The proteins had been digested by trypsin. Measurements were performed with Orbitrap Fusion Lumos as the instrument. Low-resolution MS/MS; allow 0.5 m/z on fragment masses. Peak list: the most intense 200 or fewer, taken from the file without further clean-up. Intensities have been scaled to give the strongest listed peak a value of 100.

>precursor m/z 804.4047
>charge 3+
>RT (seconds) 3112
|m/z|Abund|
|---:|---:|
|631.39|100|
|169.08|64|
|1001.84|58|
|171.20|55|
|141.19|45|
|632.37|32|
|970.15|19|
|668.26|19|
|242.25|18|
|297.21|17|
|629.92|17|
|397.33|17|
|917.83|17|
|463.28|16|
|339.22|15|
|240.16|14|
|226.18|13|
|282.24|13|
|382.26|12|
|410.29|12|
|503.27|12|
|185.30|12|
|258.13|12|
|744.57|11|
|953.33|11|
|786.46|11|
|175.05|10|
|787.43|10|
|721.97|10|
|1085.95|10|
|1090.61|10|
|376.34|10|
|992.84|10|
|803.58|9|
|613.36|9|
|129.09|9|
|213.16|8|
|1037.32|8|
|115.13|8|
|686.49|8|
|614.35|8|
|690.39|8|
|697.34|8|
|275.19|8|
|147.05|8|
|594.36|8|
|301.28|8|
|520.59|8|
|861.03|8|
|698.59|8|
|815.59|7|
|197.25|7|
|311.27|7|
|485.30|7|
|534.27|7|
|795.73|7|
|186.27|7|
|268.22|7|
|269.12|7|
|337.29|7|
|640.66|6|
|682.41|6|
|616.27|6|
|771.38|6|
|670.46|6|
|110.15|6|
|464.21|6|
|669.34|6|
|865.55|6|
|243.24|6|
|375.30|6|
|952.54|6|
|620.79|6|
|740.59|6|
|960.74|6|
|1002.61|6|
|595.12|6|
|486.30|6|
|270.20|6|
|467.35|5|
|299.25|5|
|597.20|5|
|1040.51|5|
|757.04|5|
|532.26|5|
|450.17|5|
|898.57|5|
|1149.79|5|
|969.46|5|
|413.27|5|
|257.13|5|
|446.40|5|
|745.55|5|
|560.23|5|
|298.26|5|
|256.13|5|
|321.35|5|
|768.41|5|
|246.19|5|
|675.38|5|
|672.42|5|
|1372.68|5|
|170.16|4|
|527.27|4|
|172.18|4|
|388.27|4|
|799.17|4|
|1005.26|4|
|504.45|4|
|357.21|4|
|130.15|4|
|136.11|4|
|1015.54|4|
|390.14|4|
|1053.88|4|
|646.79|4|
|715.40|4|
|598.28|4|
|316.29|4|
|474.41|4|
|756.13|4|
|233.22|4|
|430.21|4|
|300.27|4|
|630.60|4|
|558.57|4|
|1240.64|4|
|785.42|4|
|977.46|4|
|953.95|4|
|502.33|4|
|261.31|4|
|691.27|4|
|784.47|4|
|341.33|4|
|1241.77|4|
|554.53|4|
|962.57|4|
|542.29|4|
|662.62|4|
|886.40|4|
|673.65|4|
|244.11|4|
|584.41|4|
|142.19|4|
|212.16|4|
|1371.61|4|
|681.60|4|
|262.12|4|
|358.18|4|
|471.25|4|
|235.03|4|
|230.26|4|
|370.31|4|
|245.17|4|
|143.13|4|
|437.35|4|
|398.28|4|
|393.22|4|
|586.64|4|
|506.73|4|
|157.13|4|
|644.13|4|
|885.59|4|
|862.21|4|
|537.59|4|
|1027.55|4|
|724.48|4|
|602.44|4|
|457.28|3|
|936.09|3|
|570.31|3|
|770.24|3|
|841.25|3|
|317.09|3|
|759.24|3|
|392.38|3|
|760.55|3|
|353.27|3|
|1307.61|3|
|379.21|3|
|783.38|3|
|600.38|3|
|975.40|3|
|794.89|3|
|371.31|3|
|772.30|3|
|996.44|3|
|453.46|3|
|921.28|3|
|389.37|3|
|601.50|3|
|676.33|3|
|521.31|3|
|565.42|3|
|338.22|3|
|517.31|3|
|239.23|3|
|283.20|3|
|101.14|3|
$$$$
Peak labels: 147.05 (y1), 275.19 (y2), 376.34 (y3), 463.28 (y4), 534.27 (y5), 631.39 (y6), 744.57 (y7), 815.59 (y8), 962.57 (y9), 1090.61 (y10), 721.97 (y13(2+)), 917.83 (y16(2+)), 953.33 (y17(2+)), 1001.84 (y18(2+)), 668.26 (y18(3+)), 1037.32 (y19(2+)), 1085.95 (y20(2+)), 171.20 (b2), 242.25 (b3), 339.22 (b4), 410.29 (b5), 969.46 (b10), 258.13 (y2-NH3), 613.36 (y6-H2O), 382.26 (a5), 129.09 (y1-H2O or y2-H2O(2+)), 110.15 (Imm-H), 136.11 (Imm-Y), 464.21 (y4 isotope), 632.37 (y6 isotope), 745.55 (y7 isotope)
Rank 1: IGAPAPAIDYHSQQM(ox)ALPASTQK
Reliability: 99%
Close rivals: none
Modified residues: oxidation on M15; Monoisotopic mass: 2410.1951 Da; Mass error: -1.2 ppm; Matched intensity: 34%; Cleavages seen: 17 of 22; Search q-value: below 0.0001